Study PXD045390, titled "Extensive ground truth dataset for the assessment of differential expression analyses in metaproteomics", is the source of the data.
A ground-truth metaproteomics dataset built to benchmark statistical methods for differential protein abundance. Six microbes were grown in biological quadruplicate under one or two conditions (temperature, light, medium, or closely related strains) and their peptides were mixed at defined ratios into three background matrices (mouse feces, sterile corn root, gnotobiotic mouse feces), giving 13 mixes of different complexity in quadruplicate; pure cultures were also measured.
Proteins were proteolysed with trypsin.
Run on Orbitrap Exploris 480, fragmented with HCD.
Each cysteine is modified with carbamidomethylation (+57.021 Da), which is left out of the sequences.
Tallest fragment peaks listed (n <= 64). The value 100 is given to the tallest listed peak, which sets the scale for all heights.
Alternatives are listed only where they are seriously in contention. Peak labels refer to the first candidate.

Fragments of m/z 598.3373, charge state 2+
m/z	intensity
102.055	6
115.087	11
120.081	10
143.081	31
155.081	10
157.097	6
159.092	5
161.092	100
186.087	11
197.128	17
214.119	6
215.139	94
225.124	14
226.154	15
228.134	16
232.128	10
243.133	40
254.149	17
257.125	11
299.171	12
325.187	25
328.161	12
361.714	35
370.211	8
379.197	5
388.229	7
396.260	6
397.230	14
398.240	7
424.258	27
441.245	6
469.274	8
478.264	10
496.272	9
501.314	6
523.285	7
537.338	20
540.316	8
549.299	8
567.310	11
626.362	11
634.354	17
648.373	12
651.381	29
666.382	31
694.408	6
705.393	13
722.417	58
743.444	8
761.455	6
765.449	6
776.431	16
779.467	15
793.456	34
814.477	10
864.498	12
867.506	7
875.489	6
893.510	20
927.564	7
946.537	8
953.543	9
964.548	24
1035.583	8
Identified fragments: 161.092 = y2 +AA | 232.128 = y3 +A | 953.543 = y11 | 243.133 = b2 +EL | 496.272 = b5 +PGV | 567.310 = b6 +A | 666.382 = b7 +V | 779.467 = b8 +L | 893.510 = b9 +N | 964.548 = b10 +A | 1035.583 = b11 +A | 143.081 = y2-H2O | 214.119 = y3-H2O | 225.124 = b2-H2O | 379.197 = b4-H2O | 478.264 = b5-H2O | 549.299 = b6-H2O | 648.373 = b7-H2O | 761.455 = b8-H2O | 946.537 = b10-H2O | 102.055 = a1 | 215.139 = a2 | 155.081 = internal-PG | 157.097 = internal-GV | 186.087 = internal-NA | 228.134 = internal-LN | 254.149 = internal-PGV | 257.125 = internal-NAA | 299.171 = internal-LNA | 325.187 = internal-PGVA | 328.161 = internal-NAAA | 370.211 = internal-LNAA | 398.240 = internal-AVLN | 424.258 = internal-PGVAV | 537.338 = internal-PGVAVL
Possible sequences:
  ELPGVAVLNAAAA: 99%
Modifications: none
Mass error: -0.7 ppm
Share of listed intensity explained: 62%
Backbone bonds with an ion: 8 of 12
Precursor neutral mass: 1194.660 Da
Residues the ladder does not order: E1-L2, P3-V5